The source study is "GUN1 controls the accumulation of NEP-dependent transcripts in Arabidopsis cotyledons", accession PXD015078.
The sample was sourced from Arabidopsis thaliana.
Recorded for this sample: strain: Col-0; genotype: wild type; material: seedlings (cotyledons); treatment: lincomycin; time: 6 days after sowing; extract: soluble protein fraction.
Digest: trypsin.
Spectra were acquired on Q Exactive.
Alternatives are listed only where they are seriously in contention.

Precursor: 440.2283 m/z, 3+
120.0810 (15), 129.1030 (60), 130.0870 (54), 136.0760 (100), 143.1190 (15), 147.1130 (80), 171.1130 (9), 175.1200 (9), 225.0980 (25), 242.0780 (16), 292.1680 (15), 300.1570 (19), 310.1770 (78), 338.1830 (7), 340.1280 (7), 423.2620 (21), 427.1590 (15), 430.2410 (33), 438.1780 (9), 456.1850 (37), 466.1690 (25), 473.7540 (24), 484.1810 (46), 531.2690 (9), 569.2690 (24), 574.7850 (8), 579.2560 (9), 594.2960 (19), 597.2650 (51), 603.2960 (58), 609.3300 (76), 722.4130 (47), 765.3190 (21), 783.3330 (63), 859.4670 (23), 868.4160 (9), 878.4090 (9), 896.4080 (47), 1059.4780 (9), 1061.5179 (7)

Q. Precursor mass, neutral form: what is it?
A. The m/z less the proton mass (1.00728), all multiplied by 3, is 1317.663 Da.

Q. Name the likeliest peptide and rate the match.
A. IGSDSHIGEIYK
Certainty: confident, 99%
Alternative assignments: none

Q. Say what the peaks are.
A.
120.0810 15 unassigned
129.1030 60 y1-H2O
130.0870 54 y1-NH3
136.0760 100 Y immonium
143.1190 15 a2
147.1130 80 y1
171.1130 9 b2
175.1200 9 unassigned
225.0980 25 int(SH)
242.0780 16 unassigned
292.1680 15 y2-H2O
300.1570 19 int(IGE)
310.1770 78 y2
338.1830 7 int(SHI)
340.1280 7 int(DSH)
423.2620 21 y3
427.1590 15 int(SDSH)
430.2410 33 y7^2
438.1780 9 unassigned
456.1850 37 unassigned
466.1690 25 unassigned
473.7540 24 y8^2
484.1810 46 unassigned
531.2690 9 y9^2
569.2690 24 a6
574.7850 8 y10^2
579.2560 9 b6-H2O
594.2960 19 y11-H2O^2
597.2650 51 b6
603.2960 58 y11^2
609.3300 76 y5
722.4130 47 y6
765.3190 21 unassigned
783.3330 63 unassigned
859.4670 23 y7
868.4160 9 a9
878.4090 9 b9-H2O
896.4080 47 b9
1059.4780 9 unassigned
1061.5179 7 y9

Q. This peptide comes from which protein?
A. Ferredoxin--nitrite reductase, chloroplastic (NIR1, Q39161), residues 543 to 554 (other genes whose proteins hold it: 5).

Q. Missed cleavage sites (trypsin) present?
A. No site was missed.

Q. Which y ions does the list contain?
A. y1, y2, y3, y5, y6, y7, y8, y9, y10 and y11.